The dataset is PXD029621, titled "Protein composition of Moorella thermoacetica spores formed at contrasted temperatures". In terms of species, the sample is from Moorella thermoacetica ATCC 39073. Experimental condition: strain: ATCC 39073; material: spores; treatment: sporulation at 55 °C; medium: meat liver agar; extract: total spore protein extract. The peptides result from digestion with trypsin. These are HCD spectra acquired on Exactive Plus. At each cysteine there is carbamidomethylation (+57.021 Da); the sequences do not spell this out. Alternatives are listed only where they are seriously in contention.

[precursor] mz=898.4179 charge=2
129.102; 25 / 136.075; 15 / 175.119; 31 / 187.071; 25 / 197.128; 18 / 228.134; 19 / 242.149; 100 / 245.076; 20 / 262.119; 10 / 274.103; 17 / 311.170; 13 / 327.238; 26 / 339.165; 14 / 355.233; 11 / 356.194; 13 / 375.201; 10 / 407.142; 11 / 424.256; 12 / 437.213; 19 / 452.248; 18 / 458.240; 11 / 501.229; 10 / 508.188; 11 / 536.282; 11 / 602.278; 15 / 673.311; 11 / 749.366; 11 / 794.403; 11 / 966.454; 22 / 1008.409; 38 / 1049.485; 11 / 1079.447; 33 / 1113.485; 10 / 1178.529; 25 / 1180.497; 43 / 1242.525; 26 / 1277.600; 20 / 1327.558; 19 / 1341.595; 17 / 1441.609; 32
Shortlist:
- AGLINFTAGKEDATSGED (probable)
Elemental formula: C75H118N20O31
Calculated monoisotopic mass: 1794.8272 Da
Matched intensity: 54%
Backbone bonds with an ion: 8 of 17
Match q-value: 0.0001
Taxon: Moorella thermoacetica
Observed mass: 1794.821 Da
Ions assigned:
129.102; 25 n/a / 136.075; 15 n/a / 175.119; 31 n/a / 187.071; 25 internal-DA / 197.128; 18 n/a / 228.134; 19 internal-IN / 242.149; 100 b3 / 245.076; 20 y2-H2O / 262.119; 10 internal-NF / 274.103; 17 internal-SGE / 311.170; 13 n/a / 327.238; 26 a4 / 339.165; 14 n/a / 355.233; 11 b4 / 356.194; 13 n/a / 375.201; 10 internal-INF / 407.142; 11 y4 / 424.256; 12 n/a / 437.213; 19 n/a / 452.248; 18 b5-NH3 / 458.240; 11 n/a / 501.229; 10 n/a / 508.188; 11 y5 / 536.282; 11 n/a / 602.278; 15 n/a / 673.311; 11 n/a / 749.366; 11 n/a / 794.403; 11 n/a / 966.454; 22 n/a / 1008.409; 38 y10 / 1049.485; 11 n/a / 1079.447; 33 y11 / 1113.485; 10 n/a / 1178.529; 25 n/a / 1180.497; 43 y12 / 1242.525; 26 n/a / 1277.600; 20 n/a / 1327.558; 19 y13 / 1341.595; 17 n/a / 1441.609; 32 y14